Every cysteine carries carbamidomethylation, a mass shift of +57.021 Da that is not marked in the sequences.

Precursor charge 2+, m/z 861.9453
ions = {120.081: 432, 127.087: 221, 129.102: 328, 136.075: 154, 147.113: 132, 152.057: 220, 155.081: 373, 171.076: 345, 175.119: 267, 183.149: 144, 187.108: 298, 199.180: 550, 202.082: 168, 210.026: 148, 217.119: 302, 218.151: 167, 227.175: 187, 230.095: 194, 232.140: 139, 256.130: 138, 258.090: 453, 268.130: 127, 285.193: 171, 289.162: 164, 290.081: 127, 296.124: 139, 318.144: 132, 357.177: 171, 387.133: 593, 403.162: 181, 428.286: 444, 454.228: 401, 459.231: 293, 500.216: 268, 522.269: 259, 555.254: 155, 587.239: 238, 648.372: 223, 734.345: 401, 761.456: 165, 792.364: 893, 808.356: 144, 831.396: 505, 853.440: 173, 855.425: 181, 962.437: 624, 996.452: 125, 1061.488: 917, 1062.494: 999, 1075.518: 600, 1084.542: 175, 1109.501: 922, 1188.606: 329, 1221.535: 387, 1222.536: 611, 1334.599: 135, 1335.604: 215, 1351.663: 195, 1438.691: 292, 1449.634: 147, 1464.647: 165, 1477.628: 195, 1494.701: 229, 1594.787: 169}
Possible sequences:
  KGVSYLLMGQVEENR: 99%
Monoisotopic mass: 1721.8771 Da | Precursor error: -0.6 ppm | Bond coverage: 9 of 14 | Species: Homo sapiens | Order not fixed by the main ion series: G2-V3, G9-E13
Fragment matches:
136.075	imm Y
175.119	y1
285.193	b3
289.162	y2
357.177	internal QVE
648.372	b6
761.456	b7
831.396	y7
853.440	p-NH3²⁺
962.437	y8
1075.518	y9
1188.606	y10
1351.663	y11
1438.691	y12
1594.787	y14

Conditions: The sample derives from Homo sapiens. Sample details: material: dermis (de-epithelialized skin); extract: 0.5 M sodium chloride (loosely bound ECM fraction). Protease used: trypsin. For these measurements the instrument was Q Exactive.